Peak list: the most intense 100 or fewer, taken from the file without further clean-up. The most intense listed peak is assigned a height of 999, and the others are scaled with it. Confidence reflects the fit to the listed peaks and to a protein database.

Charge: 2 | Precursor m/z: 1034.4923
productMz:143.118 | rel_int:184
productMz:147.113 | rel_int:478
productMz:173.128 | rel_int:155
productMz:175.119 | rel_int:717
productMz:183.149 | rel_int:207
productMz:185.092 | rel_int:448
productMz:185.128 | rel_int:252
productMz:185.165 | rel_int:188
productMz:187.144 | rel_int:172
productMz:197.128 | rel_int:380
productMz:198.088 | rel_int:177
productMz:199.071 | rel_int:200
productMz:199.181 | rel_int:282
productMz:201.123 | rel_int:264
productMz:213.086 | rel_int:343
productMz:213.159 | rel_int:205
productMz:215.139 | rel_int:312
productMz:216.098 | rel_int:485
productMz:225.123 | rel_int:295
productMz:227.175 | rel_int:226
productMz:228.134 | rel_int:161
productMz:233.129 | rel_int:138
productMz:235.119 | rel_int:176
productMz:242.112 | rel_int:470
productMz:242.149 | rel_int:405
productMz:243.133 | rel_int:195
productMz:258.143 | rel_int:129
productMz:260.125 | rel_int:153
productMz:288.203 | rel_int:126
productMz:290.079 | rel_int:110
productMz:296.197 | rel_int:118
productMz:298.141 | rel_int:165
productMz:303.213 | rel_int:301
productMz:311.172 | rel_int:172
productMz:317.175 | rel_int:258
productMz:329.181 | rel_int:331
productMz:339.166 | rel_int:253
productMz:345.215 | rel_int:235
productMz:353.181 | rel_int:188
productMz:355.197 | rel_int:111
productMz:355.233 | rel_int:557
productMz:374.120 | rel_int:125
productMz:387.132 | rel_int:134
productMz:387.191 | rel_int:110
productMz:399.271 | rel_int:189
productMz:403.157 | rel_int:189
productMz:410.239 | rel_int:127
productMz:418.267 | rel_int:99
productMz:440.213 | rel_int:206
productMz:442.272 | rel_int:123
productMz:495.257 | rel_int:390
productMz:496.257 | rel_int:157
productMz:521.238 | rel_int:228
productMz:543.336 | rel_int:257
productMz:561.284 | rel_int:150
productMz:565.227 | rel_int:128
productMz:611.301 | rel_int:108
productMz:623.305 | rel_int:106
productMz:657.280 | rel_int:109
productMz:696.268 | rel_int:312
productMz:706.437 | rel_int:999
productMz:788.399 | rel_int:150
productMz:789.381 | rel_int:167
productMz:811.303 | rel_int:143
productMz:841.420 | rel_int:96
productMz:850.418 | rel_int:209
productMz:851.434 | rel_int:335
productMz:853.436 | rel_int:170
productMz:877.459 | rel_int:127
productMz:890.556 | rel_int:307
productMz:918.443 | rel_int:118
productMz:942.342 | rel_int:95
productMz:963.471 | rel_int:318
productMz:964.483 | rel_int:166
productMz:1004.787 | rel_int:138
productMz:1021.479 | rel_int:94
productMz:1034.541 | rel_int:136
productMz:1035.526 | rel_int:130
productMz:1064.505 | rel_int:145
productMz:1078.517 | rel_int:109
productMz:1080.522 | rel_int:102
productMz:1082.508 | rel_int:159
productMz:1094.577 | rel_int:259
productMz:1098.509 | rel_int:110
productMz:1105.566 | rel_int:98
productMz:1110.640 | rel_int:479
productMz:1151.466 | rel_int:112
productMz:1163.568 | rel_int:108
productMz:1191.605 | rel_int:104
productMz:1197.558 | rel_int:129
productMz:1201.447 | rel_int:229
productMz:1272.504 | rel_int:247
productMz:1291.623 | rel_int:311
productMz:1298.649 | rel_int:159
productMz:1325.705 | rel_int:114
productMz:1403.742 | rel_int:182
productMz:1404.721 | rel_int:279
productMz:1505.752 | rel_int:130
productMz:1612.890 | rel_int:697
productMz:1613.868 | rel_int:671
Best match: LIQLQSIASTAMDMC(+57.02)EEK
Reliability: good, 90%
Mods: carbamidomethylation on C15
Chemical formula: C85H146N22O31S3
Precursor error: +0.7 ppm
Matched intensity: 12%
Taxon: Schistosoma mansoni
Peak identities: 147.113 y1, 565.227 y4, 696.268 y5, 811.303 y6, 942.342 y7, 1201.447 y10, 227.175 b2, 355.233 b3, 258.143 y2-H2O, 387.191 y3-H2O, 199.181 a2

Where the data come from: Sample from Schistosoma mansoni. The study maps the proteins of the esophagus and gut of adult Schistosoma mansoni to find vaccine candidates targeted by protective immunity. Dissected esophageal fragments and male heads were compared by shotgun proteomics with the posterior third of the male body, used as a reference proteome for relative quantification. Sample conditions: material: male head; time: adult, 45 days after mouse infection; sex: male. Protease used: trypsin.